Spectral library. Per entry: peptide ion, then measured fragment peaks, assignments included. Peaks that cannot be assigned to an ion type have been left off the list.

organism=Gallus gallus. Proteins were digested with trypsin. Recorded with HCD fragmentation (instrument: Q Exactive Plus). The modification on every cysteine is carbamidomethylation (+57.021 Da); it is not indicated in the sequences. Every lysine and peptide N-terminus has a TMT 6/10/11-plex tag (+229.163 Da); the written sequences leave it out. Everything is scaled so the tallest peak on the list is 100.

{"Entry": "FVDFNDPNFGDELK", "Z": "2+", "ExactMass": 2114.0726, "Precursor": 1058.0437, "masses": [1148.609, 967.466, 790.446, 618.396, 591.333, 489.358, 476.309, 448.311, 377.237, 376.274, 349.243, 230.169], "heights": [100, 88, 15, 36, 69, 24, 16, 17, 35, 52, 14, 79], "ann": ["y8", "b6", "y5", "y3", "b3", "y2", "b2", "a2", "b1", "y1", "a1", "whole tag"]}
Conf.: firm

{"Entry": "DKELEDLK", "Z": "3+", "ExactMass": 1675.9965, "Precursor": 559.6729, "masses": [1301.732, 1188.651, 1073.614, 975.550, 846.509, 831.491, 733.426, 715.420, 666.908, 651.370, 604.385, 594.827, 586.369, 553.668, 537.313, 489.358, 472.793, 416.251, 376.274, 351.729, 345.196, 230.169], "heights": [4, 13, 3, 7, 16, 3, 22, 6, 39, 14, 22, 100, 4, 18, 26, 73, 17, 56, 31, 9, 28, 80], "ann": ["b7", "b6", "b5", "y6", "y5", "b3", "y4", "y4-18", "y7^2+", "b7^2+", "y3", "b6^2+", "y3-18", "precursor-18^3+", "b5^2+", "y2", "b4^2+", "b3^2+", "y1", "b2^2+", "b1", "whole tag"]}
Conf.: firm

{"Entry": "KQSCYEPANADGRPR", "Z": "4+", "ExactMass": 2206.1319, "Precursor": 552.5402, "masses": [1254.655, 953.480, 936.465, 861.922, 839.410, 768.895, 768.381, 746.837, 711.880, 676.357, 654.337, 627.831, 583.298, 563.310, 548.281, 548.038, 485.293, 481.777, 477.251, 468.271, 401.763, 358.246, 294.216, 283.141, 272.171, 243.150, 230.170, 175.118, 169.096, 158.094, 141.102, 136.076, 112.087, 102.055], "heights": [6, 6, 7, 12, 5, 11, 7, 7, 9, 11, 5, 75, 6, 21, 9, 10, 13, 35, 28, 8, 8, 4, 5, 6, 14, 100, 25, 21, 5, 5, 5, 23, 10, 6], "ann": ["b6", "y9", "y9-17", "b11^2+", "y8-17", "b9^2+", "y7-17", "y13^2+", "b8^2+", "b7^2+", "y6-17", "b6^2+", "y5-17", "b5^2+", "precursor-17^4+", "precursor-18^4+", "y4", "b4^2+", "y9^2+", "y4-17", "b3^2+", "b2^2+", "b1^2+", "int. PAN", "y2", "y4^2+", "whole tag", "y1", "int. PA", "y1-17", "int. PA-28", "imm. Y", "imm. R-17", "imm. E"]}
Conf.: firm